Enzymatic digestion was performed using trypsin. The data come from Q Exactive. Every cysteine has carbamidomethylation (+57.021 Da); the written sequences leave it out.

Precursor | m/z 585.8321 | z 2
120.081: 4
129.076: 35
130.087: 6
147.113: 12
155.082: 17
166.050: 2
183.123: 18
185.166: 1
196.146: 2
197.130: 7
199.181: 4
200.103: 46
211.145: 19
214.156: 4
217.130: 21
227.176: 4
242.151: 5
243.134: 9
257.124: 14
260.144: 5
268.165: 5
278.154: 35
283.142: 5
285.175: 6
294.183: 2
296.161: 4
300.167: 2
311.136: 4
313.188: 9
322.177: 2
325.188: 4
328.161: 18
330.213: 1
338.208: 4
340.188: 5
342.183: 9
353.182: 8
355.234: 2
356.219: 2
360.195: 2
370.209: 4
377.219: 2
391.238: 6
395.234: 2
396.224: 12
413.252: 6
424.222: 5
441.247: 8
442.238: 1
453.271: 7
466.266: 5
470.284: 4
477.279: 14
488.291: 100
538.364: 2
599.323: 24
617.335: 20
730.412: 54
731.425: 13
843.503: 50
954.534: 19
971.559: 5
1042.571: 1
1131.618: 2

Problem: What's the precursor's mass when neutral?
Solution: Mass (neutral) 1169.650 Da, computed as (m/z − 1.00728) × 2.

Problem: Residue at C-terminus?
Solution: K (lysine).

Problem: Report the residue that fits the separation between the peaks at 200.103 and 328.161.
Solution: A gap of 128.058 fits glutamine (Q), residue mass 128.059.

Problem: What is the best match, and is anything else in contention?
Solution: AGAQLLEPIMK
Est. probability: 0.99

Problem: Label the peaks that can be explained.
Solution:
488.291: y4
730.412: y6
843.503: y7
200.103: b3
278.154: y2
599.323: y5-H2O
617.335: y5
211.145: int(PI)
954.534: y8-NH3
328.161: b4
257.124: int(GAQ)
477.279: y8-H2O 2+
147.113: y1
243.134: int(LE)
342.183: int(PIM)
313.188: int(AQL)
441.247: b5
453.271: int(LLEP)
130.087: y1-NH3
391.238: y3
413.252: y7-H2O 2+
340.188: int(LEP)
260.144: y2-H2O
971.559: y8
242.151: int(QL)
424.222: b5-NH3
338.208: int(LLE-H2O)
214.156: int(QL-CO)
199.181: int(LL-CO)
311.136: b4-NH3
370.209: int(GAQL)
227.176: int(LL)
470.284: y4-H2O
355.234: int(QLL)
300.167: y5-H2O 2+
322.177: int(LEP-H2O)
356.219: int(LLE)

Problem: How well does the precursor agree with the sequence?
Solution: The m/z should be 585.8312 in theory, so the error is +1.6 ppm.

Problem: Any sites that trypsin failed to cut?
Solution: No.

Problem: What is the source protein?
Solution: Elongation factor G (fusA, Q57CQ5), residues 599 to 609.